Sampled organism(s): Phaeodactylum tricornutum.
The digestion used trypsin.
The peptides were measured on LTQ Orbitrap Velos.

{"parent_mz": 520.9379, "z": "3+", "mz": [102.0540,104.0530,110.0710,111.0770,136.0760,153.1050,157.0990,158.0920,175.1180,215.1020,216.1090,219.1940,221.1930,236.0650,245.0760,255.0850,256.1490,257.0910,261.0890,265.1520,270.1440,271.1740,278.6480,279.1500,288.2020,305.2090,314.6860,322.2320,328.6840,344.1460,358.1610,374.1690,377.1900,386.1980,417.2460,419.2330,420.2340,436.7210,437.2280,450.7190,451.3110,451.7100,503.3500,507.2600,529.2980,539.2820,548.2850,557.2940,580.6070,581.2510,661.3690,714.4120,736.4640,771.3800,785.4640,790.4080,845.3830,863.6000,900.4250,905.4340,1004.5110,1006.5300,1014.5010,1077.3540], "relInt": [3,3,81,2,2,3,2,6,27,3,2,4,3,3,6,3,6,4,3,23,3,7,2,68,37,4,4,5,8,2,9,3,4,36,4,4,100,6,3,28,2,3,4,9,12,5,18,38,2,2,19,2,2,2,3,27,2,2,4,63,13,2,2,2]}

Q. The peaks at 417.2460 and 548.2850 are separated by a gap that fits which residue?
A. The residue matching the gap of 131.0390 is methionine (M), residue mass 131.0405.

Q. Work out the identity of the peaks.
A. 175.1180 y1, 288.2020 y2, 417.2460 y3, 548.2850 y4, 661.3690 y5, 790.4080 y6, 905.4340 y7, 1004.5110 y8, 420.2340 b1, 557.2940 b2, 279.1500 b2(2+), 328.6840 b3(2+), 771.3800 b4, 386.1980 b4(2+), 900.4250 b5, 450.7190 b5(2+), 507.2600 b6(2+), 158.0920 y1-NH3, 271.1740 y2-NH3, 539.2820 b2-H2O, 270.1440 b2-H2O(2+), 377.1900 b4-H2O(2+), 529.2980 a2, 215.1020 internal VD, 245.0760 internal DE, 261.0890 internal ME, 344.1460 internal VDE, 358.1610 internal DEL, 374.1690 internal ELM, 102.0540 immonium E, 104.0530 immonium M, 110.0710 immonium H, 305.2090 cleaved tag

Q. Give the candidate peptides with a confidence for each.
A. [iTRAQ8plex]-DHVDELMEIR (99%)

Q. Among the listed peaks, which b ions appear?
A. b1, b2, b3, b4, b5 and b6.